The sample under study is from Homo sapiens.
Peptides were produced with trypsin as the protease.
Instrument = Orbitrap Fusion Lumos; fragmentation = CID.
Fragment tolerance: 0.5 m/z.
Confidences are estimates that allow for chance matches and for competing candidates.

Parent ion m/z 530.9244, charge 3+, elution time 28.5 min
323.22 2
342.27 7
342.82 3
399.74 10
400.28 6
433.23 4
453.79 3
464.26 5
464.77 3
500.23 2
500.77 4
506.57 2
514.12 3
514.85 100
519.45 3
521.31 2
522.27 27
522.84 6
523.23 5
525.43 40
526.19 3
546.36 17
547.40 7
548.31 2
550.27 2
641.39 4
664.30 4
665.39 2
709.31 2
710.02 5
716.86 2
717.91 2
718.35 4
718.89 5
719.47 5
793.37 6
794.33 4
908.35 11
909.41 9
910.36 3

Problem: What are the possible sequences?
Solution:
  [+304.2071]-GALHDENTC[+57.0215]NR (prob. 99%)

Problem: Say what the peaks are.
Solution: 399.74: b5^2, 433.23: b2, 464.26: b6^2, 521.31: b7^2, 546.36: b3, 547.40: b3+i, 550.27: y4, 664.30: y5, 793.37: y6, 794.33: y6+i, 908.35: y7

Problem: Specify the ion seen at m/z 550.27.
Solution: m/z 550.27 is labelled y4, which refers to the last 4 residues (TCNR), charge 1+.